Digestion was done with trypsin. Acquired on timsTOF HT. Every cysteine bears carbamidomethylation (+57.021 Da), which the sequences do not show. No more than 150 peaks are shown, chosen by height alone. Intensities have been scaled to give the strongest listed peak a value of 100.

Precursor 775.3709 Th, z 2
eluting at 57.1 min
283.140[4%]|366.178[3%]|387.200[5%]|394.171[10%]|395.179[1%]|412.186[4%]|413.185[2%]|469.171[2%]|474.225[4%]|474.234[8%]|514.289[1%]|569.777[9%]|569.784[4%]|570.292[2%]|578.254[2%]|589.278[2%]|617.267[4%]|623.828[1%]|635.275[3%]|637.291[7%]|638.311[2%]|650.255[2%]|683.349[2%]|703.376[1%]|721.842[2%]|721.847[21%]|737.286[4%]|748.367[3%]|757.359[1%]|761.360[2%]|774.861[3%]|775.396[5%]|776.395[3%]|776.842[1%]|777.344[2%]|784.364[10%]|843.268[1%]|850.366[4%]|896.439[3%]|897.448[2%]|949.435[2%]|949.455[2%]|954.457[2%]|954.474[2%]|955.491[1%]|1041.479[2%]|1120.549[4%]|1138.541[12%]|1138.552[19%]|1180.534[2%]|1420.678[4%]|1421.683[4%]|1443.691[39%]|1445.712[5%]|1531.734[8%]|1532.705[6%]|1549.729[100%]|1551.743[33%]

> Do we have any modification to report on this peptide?
None to report.

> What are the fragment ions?
y3	387.20
y4	474.23
y5	637.29
y6	784.36
y8	954.47
y10	1138.55
y10(2+)	569.78
y13	1420.68
b4	412.19
y10-H2O	1120.55
b4-H2O	394.17
b6-H2O	578.25
b7-H2O	635.28
b8-H2O	748.37
prec	1549.73
int(PGQ)	283.14
b4 iso1	413.19
y13 iso1	1421.68

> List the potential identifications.
EPGQPSGLFYSPDR
Reliability: confident

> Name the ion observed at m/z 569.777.
m/z 569.777 is y10(2+): the last 10 residues (PSGLFYSPDR), charge 2+.

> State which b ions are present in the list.
b4.

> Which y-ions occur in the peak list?
y3, y4, y5, y6, y8, y10 and y13.

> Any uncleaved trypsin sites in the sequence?
It has none.